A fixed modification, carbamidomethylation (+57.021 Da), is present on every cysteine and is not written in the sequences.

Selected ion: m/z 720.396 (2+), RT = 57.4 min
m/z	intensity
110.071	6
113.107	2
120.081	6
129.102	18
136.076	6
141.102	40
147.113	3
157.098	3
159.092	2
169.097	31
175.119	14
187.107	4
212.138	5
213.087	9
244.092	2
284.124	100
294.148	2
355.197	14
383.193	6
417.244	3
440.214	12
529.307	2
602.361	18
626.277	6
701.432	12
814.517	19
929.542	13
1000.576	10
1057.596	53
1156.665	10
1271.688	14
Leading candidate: [Delta:H(2)C(2)]-AADVGADLVGKIER (confidence 85%); alternatively other (confidence 15%)
Modified residues: an acetaldehyde adduct on the N-terminus; Matched intensity: 90%; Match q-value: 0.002; Protein match: Pyrophosphate-energized vacuolar membrane proton pump 1 (AVP1, P31414); Position in protein: 255-268; Species: Arabidopsis thaliana; Precursor neutral mass: 1438.777 Da; Residues the ladder does not order: A1-A2, G10-K11, I12-E13
Peak identities:
b3: 284.124
y10: 1057.596
a2: 141.102
b2: 169.097
y7: 814.517
int VG-CO: 129.102
y5: 602.361
a4: 355.197
y1: 175.119
y12: 1271.688
y8: 929.542
y6: 701.432
b5: 440.214
y9: 1000.576
y11: 1156.665
b4: 383.193
b7: 626.277
int VG: 157.098
y3: 417.244
y10^2: 529.307
int GAD: 244.092

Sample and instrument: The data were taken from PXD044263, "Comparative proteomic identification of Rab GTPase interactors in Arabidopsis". Material from Arabidopsis thaliana was analysed. The sample: strain: Col-0; material: roots; treatment: naphthyl acetic acid; dose: 5 µM; time: 3 days after treatment (17 days growth); medium: 0.3x Murashige and Skoog, 1% sucrose, liquid; extract: anti-GFP co-immunoprecipitation of crosslinked microsomes. Enzymatic digestion was performed using trypsin. Recorded on Q Exactive.